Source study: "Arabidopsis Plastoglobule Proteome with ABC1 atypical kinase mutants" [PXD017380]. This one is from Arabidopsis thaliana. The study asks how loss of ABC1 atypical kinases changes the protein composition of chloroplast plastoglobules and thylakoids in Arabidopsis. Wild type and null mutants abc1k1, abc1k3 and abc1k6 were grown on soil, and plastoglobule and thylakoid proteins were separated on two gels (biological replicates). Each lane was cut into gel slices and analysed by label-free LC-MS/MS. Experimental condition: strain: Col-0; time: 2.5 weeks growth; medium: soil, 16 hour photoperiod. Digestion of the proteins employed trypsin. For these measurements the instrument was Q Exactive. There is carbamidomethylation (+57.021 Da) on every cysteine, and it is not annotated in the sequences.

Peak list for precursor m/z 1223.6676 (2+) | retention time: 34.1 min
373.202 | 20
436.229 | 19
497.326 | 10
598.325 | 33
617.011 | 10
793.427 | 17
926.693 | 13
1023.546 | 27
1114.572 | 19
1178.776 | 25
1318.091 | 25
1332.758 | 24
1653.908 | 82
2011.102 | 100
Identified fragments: y3 +PEK = 373.202; y5 +PQ = 598.325; y10 = 1023.546; y13 +PVI = 1332.758; y16 +PSH = 1653.908; y19 +PFL = 2011.102; b4 = 436.229; b7 +PFL = 793.427; b10 +PSH = 1114.572
Peptide call: NHLAPFLPSHPVIPTGGIPQPEK (confidence 90%)
Modified residues: none; Mass error: +1.5 ppm; Explained intensity: 80%; Bond coverage: 6 of 22; Measured neutral mass: 2445.321 Da; Residues the ladder does not order: N1-A4, P5-L7, P8-H10, P11-I13, P14-I18, P19-Q20, P21-K23